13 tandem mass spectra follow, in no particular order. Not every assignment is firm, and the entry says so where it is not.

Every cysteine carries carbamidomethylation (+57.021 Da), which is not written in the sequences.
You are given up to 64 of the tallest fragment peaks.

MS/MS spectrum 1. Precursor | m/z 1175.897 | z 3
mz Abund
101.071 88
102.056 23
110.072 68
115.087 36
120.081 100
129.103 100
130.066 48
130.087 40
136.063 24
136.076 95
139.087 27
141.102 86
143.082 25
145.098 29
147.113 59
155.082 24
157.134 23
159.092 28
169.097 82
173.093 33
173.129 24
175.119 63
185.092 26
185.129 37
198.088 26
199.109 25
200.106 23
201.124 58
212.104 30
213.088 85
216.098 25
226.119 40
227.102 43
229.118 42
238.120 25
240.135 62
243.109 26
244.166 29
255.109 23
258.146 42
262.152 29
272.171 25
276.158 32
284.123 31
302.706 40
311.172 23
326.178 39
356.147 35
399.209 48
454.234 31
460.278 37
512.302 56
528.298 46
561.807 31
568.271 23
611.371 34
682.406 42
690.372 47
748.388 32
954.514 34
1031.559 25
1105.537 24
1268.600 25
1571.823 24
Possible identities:
  IAANS(ph)PSRQNPSELETAVAGALYDLESNTADLK	40%
  IAANSPSRQNPS(ph)ELETAVAGALYDLESNTADLK	10%
  IAANSPS(ph)RQNPSELETAVAGALYDLESNTADLK	5%
Peak labels (top candidate): imm(Q) = 101.071 | imm(E) = 102.056 | y1-H2O = 129.103 | y1-NH3 = 130.087 | imm(Y) = 136.076 | y1 = 147.113 | a2 = 157.134 | b2 = 185.129 | y7 = 748.388 | y10 = 1105.537 | y11 = 1268.600

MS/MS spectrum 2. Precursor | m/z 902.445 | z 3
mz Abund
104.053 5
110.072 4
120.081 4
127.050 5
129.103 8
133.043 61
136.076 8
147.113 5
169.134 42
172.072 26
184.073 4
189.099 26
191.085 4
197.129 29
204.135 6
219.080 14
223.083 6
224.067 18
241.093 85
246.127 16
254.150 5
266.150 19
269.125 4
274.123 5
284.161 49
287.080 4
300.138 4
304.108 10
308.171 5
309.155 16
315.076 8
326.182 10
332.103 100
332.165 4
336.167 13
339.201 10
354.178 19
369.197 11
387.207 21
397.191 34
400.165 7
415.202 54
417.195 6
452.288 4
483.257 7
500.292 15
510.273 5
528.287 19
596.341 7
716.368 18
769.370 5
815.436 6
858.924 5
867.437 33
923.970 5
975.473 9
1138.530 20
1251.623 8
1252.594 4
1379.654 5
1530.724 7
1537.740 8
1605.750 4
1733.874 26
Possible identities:
  GNCLPVSMIPVGTQIYCVGSRPDGK	99%
PTMs: only the fixed ones
Calculated mass: 2704.3135 Da
Share of listed intensity explained: 54%
Bonds covered: 13 of 24
Source protein: Large ribosomal subunit protein uL2m (rml2, Q7SCX7)
Peak labels: imm(M) = 104.053 | y1-H2O = 129.103 | imm(C(cam)) = 133.043 | imm(Y) = 136.076 | y1 = 147.113 | b2 = 172.072 | y2 = 204.135 | int(PVG) = 254.150 | int(PVS-H2O) = 266.150 | int(PVS) = 284.161 | a3 = 304.108 | b3-NH3 = 315.076 | b3 = 332.103 | int(SMI) = 332.165 | int(PVSM) = 415.202 | int(PVGTQ) = 483.257 | int(PVSMI) = 528.287 | int(PVGTQI) = 596.341 | y7 = 716.368 | y14 2+ = 769.370 | y8 = 815.436 | y16-NH3 2+ = 858.924 | y16 2+ = 867.437 | y17 2+ = 923.970 | y9 = 975.473 | y10 = 1138.530 | y11 = 1251.623 | y12 = 1379.654 | y14 = 1537.740 | y16 = 1733.874

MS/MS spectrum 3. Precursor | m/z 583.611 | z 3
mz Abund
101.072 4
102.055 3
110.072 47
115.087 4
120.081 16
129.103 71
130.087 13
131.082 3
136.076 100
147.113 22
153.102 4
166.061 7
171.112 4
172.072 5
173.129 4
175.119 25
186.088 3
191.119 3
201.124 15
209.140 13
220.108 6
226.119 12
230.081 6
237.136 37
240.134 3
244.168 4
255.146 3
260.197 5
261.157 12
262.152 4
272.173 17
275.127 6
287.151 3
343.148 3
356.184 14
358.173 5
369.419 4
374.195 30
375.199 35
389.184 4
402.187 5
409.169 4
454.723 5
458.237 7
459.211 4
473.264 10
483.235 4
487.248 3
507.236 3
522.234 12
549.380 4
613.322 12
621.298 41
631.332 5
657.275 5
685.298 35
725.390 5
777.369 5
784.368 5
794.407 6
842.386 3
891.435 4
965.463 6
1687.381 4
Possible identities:
  VHHVGTYNGVYM(ox)NGGK	99%
PTMs: oxidation on M12
Calculated mass: 1747.8100 Da
Share of listed intensity explained: 73%
Bonds covered: 12 of 15
Source protein: alcohol dehydrogenase (NADP(+)) (NCU08402, Q7SC51)
Peak labels: imm(H) = 110.072 | y1-H2O = 129.103 | y1-NH3 = 130.087 | y3 2+ = 131.082 | imm(Y) = 136.076 | y1 = 147.113 | int(NG) = 172.072 | a2 = 209.140 | b2 = 237.136 | y3 = 261.157 | int(HH) = 275.127 | b3-H2O = 356.184 | y4-NH3 = 358.173 | b3 = 374.195 | y4 = 375.199 | b8 2+ = 454.723 | y5-CH4SO = 458.237 | b4 = 473.264 | b9 2+ = 483.235 | y5 = 522.234 | b6-H2O = 613.322 | y6-CH4SO = 621.298 | b6 = 631.332 | y6 = 685.298 | y7 = 784.368 | b7 = 794.407 | y9-CH4SO = 891.435 | b9 = 965.463

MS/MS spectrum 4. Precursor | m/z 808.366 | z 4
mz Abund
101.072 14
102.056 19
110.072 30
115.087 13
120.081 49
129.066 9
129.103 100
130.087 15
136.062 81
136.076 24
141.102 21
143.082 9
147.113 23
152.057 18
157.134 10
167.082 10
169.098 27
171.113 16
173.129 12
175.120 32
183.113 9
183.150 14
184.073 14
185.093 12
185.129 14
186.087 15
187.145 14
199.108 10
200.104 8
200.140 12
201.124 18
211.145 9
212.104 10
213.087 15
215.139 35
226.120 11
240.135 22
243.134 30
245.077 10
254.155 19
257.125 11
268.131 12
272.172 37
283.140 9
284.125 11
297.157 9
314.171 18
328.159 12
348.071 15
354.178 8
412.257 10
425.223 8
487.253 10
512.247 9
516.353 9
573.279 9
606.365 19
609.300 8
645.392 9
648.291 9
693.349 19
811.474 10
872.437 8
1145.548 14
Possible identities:
  LEAAKEESSKPDASLADSSAGDS(ph)GSDEGLAKK	30%
  LEAAKEESSKPDASLADSSAGDSGS(ph)DEGLAKK	25%
Peak labels (top candidate): imm(E) = 102.056 | y1-H2O = 129.103 | y1-NH3 = 130.087 | y1 = 147.113 | a2 = 215.139 | b2 = 243.134 | b3 = 314.171 | y10-H3PO4 2+ = 487.253 | y5 = 516.353 | y12-H3PO4 2+ = 573.279 | y6 = 645.392 | y12-H3PO4 = 1145.548

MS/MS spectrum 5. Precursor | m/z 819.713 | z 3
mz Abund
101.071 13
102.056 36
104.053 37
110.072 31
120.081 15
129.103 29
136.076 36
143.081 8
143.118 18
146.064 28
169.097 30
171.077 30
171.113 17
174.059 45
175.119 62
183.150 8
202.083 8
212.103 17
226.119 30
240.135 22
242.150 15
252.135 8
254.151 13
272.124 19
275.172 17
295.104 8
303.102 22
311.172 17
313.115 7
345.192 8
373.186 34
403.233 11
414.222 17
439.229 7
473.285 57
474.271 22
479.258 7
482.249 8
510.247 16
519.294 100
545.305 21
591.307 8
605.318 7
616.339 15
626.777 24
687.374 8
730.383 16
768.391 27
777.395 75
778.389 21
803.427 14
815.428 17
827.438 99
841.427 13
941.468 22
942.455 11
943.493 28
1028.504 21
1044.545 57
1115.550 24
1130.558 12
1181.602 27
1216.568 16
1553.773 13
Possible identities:
  (ac)-MESNNGTGAPGAFHTQQVDNAIR	99%
PTMs: acetylation on the N-terminus
Calculated mass: 2456.1139 Da
Share of listed intensity explained: 46%
Bonds covered: 11 of 22
Peak labels: imm(Q) = 101.071 | imm(E) = 102.056 | imm(M) = 104.053 | imm(H) = 110.072 | imm(F) = 120.081 | a1 = 146.064 | b1 = 174.059 | y1 = 175.119 | int(GAP) = 226.119 | b2 = 303.102 | int(PGAF) = 373.186 | y4 = 473.285 | int(PGAFH) = 510.247 | y10 2+ = 591.307 | y6 = 687.374 | y14-H2O 2+ = 768.391 | y14 2+ = 777.395 | y7 = 815.428 | y16 2+ = 841.427 | y8 = 943.493 | y9 = 1044.545 | y10 = 1181.602 | y14 = 1553.773

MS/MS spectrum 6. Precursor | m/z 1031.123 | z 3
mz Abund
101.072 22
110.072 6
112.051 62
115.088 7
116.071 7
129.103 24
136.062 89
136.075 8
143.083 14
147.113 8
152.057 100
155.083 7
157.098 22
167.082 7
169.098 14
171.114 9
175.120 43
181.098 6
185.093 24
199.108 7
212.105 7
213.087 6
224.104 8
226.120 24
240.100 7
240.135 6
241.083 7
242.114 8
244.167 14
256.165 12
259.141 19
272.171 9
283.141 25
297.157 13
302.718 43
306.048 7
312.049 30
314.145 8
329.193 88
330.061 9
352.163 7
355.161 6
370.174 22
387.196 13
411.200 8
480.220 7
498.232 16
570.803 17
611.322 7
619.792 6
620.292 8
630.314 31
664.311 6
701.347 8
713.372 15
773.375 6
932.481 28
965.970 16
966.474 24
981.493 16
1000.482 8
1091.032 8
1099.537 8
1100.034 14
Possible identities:
  SPGQQLS(ph)PTSPTGYSPTSPQYS(ph)PRTPGR	20%
  SPGQQLS(ph)PTSPTGYSPTSPQYSPRT(ph)PGR	20%
  SPGQQLSPTS(ph)PTGYSPTSPQYS(ph)PRTPGR	15%
  SPGQQLSPTS(ph)PTGYSPTSPQYSPRT(ph)PGR	15%
Peak labels (top candidate): imm(Q) = 101.072 | imm(Y) = 136.075 | a2 = 157.098 | b2-H2O = 167.082 | y1 = 175.120 | b2 = 185.093 | b3-H2O = 224.104 | b3 = 242.114 | int(PGQ) = 283.141 | int(GQQ) = 314.145 | y3 = 329.193 | b4-H2O = 352.163 | b4 = 370.174 | int(PGQQ) = 411.200 | b5-H2O = 480.220 | b5 = 498.232 | y10-H3PO4 2+ = 570.803 | b6 = 611.322 | y10 2+ = 619.792 | y10 2+ M+1 = 620.292 | y13-H3PO4 2+ = 713.372 | y18-H3PO4 2+ = 965.970 | y18-H3PO4 2+ M+1 = 966.474

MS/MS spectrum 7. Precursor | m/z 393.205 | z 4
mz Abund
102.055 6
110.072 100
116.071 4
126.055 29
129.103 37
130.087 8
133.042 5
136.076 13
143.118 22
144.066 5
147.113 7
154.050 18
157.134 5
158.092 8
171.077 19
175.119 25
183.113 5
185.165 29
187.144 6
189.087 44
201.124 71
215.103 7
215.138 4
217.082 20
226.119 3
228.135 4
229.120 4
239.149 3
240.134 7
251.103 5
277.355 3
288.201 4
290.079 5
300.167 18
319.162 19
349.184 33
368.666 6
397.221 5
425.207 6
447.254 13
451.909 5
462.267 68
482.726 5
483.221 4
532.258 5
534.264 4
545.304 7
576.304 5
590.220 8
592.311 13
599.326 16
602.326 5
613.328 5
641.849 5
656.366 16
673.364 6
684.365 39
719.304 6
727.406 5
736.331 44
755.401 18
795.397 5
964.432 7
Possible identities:
  SEAVVREEAHLSSR	99%
PTMs: none
Calculated mass: 1568.7907 Da
Share of listed intensity explained: 39%
Bonds covered: 7 of 13
Source protein: Large ribosomal subunit protein uL22 (rpl-17, Q9HE25)
Peak labels: imm(E) = 102.055 | imm(H) = 110.072 | y1-NH3 = 158.092 | y1 = 175.119 | a2 = 189.087 | b2 = 217.082 | y5 2+ = 300.167 | y3 = 349.184 | y12 3+ = 451.909 | y4 = 462.267 | y9-NH3 2+ = 534.264 | y10 2+ = 592.311 | y5 = 599.326 | y11 2+ = 641.849

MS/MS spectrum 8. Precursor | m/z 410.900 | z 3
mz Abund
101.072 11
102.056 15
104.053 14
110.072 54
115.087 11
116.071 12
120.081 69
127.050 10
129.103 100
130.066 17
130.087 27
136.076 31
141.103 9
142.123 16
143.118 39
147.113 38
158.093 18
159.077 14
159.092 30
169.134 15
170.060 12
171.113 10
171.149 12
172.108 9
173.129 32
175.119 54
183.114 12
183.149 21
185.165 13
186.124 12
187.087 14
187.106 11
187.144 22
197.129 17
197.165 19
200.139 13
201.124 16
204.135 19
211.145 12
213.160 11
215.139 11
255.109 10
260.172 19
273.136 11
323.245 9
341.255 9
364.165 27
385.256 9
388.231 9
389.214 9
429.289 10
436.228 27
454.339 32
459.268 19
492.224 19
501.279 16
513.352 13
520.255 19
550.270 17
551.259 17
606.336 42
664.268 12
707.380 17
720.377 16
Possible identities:
  KLVLLGDGACGK	85%
  KLVIIGDGACGK	15%
PTMs: only the fixed ones
Calculated mass: 1229.6802 Da
Share of listed intensity explained: 24%
Bonds covered: 7 of 11
Peak labels (top candidate): y1-H2O = 129.103 | y1-NH3 = 130.087 | y1 = 147.113 | y2-H2O = 186.124 | y2-NH3 = 187.106 | y2 = 204.135 | b3-H2O = 323.245 | b3 = 341.255 | y3 = 364.165 | b4 = 454.339 | y5 = 492.224 | y7 = 664.268

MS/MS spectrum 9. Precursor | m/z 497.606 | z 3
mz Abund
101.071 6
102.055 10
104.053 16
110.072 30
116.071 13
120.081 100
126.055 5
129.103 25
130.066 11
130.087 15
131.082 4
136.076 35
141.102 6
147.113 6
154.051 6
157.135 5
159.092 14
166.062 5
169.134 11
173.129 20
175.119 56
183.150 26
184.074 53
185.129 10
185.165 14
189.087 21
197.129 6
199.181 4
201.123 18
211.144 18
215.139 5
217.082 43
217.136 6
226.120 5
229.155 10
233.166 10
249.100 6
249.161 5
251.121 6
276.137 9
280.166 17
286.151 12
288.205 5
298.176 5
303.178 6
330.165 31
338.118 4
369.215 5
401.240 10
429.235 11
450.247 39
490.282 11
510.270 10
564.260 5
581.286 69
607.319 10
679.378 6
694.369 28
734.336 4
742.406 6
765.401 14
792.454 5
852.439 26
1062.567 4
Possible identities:
  SELVPLSAIMFQR	99%
PTMs: none
Calculated mass: 1489.7963 Da
Share of listed intensity explained: 64%
Bonds covered: 10 of 12
Source protein: Ribosomal RNA-processing protein 12 (NCU01675, Q1K5H7)
Peak labels: imm(Q) = 101.071 | imm(E) = 102.055 | imm(M) = 104.053 | imm(F) = 120.081 | int(AI-CO) = 157.135 | int(VP-CO) = 169.134 | int(LS-CO) = 173.129 | y1 = 175.119 | int(PL-CO) = 183.150 | int(AI) = 185.129 | a2 = 189.087 | int(VP) = 197.129 | int(LS) = 201.123 | int(PL) = 211.144 | b2 = 217.082 | int(PLS-H2O) = 280.166 | y2-NH3 = 286.151 | int(PLS) = 298.176 | y2 = 303.178 | b3 = 330.165 | int(PLSA) = 369.215 | a4 = 401.240 | b4 = 429.235 | y3 = 450.247 | y4-NH3 = 564.260 | y4 = 581.286 | y5 = 694.369 | y6 = 765.401 | y7 = 852.439 | y9 = 1062.567

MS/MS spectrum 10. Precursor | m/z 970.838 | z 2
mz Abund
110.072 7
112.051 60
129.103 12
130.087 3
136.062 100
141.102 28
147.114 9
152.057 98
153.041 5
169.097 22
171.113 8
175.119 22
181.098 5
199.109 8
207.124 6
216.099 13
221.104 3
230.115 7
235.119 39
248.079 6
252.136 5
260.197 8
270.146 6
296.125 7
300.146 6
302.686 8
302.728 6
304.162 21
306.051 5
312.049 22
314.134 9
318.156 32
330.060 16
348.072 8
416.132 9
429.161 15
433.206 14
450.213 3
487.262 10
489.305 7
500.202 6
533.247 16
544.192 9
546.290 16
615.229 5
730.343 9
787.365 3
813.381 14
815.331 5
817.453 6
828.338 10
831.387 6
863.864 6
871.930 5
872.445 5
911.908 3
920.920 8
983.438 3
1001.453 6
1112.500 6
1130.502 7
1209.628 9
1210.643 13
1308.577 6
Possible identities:
  APTDDDES(ph)TTS(ph)DIEER	70%
  APTDDDEST(ph)TS(ph)DIEER	15%
  APTDDDES(ph)TT(ph)SDIEER	5%
Source protein: Nucleosome assembly protein (naf-1, F5HGC3)
Peak labels (top candidate): a2 = 141.102 | b2 = 169.097 | y1 = 175.119 | b3-H2O = 252.136 | b3 = 270.146 | y2 = 304.162 | y3 = 433.206 | b5 = 500.202 | y4 = 546.290 | b6 = 615.229 | y6-H3PO4 = 730.343 | y7-H3PO4 = 831.387

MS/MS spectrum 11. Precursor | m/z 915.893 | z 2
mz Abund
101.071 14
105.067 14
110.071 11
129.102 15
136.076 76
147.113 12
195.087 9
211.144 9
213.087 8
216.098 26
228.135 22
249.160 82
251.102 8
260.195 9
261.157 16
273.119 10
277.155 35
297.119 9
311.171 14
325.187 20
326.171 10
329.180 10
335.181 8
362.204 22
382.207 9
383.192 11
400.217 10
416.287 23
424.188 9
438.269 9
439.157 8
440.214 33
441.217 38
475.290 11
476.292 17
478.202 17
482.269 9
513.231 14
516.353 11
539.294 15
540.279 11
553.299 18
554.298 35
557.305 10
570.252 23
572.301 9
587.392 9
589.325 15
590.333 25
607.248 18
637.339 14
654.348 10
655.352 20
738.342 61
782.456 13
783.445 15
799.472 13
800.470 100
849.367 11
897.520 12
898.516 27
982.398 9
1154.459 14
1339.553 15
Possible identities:
  LYSQGGAGDDEPAGHDEL	90%
PTMs: none
Calculated mass: 1829.7704 Da
Share of listed intensity explained: 32%
Bonds covered: 6 of 17
Source protein: Endoplasmic reticulum chaperone BiP (grp78, P78695)
Peak labels: imm(Q) = 101.071 | imm(H) = 110.071 | imm(Y) = 136.076 | a2 = 249.160 | int(SQG) = 273.119 | b2 = 277.155 | int(GHDE) = 439.157 | int(PAGHD) = 478.202 | y4 = 513.231 | y5 = 570.252 | int(PAGHDE) = 607.248 | y7 = 738.342 | b9 = 849.367 | y11 = 1154.459

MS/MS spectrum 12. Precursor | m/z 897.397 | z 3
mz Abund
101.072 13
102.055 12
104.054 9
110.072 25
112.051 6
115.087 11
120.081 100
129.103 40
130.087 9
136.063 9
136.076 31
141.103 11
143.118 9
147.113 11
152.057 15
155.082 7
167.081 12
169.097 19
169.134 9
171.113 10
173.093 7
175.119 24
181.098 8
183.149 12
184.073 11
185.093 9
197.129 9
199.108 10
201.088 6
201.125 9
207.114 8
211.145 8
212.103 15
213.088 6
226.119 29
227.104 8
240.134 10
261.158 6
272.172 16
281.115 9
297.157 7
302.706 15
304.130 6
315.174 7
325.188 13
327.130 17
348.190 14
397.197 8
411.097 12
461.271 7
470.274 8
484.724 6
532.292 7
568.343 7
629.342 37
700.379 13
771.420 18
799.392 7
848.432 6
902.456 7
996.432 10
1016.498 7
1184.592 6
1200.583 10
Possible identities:
  FSSASHNQHPMVS(ph)PSNMAAPPYPR	85%
PTMs: phosphorylation on S13
Calculated mass: 2689.1567 Da
Share of listed intensity explained: 42%
Bonds covered: 10 of 23
Source protein: Developmental and secondary metabolism regulator ve-1 (ve-1, Q1K5S5)
Peak labels: imm(Q) = 101.072 | imm(M) = 104.054 | imm(H) = 110.072 | imm(F) = 120.081 | imm(Y) = 136.076 | y1 = 175.119 | a2 = 207.114 | int(AAP) = 240.134 | y2 = 272.172 | b3-H2O = 304.130 | y5 2+ = 315.174 | y4 = 532.292 | y5 = 629.342 | y6 = 700.379 | y7 = 771.420 | y8 = 902.456 | b9 = 996.432 | y9 = 1016.498 | y11 = 1200.583

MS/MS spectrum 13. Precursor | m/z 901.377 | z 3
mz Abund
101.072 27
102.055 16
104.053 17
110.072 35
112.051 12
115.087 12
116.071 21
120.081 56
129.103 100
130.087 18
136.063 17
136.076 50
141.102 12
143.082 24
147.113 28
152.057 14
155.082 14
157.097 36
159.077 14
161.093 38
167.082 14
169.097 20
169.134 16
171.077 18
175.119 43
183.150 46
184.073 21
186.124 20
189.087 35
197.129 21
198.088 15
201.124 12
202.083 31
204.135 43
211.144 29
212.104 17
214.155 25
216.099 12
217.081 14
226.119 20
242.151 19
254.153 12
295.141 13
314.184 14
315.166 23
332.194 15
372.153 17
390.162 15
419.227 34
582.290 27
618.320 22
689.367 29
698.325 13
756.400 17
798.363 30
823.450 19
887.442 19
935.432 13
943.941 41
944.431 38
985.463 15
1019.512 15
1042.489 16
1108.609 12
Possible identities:
  TSNSMNT(ph)PNSERNPFFSEYSQGK	98%
PTMs: phosphorylation on T7
Calculated mass: 2701.1116 Da
Share of listed intensity explained: 49%
Bonds covered: 9 of 22
Source protein: Pal1-domain-containing protein (NCU00687, Q7SHW7)
Peak labels: imm(Q) = 101.072 | imm(E) = 102.055 | imm(M) = 104.053 | imm(F) = 120.081 | y1-H2O = 129.103 | y1-NH3 = 130.087 | imm(Y) = 136.076 | y1 = 147.113 | a2 = 161.093 | b2-H2O = 171.077 | y2-H2O = 186.124 | b2 = 189.087 | y2 = 204.135 | y3-H2O = 314.184 | y3-NH3 = 315.166 | y3 = 332.194 | b4-H2O = 372.153 | b4 = 390.162 | y4 = 419.227 | y5 = 582.290 | int(PNSERN) = 698.325 | y7 = 798.363 | y16-NH3 2+ = 935.432 | y16 2+ = 943.941 | y17-H3PO4 2+ = 985.463 | y18-H3PO4 2+ = 1042.489

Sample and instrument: Source organism: Neurospora crassa. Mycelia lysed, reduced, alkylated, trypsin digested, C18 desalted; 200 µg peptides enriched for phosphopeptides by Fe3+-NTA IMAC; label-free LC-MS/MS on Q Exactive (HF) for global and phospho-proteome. The protease used was trypsin.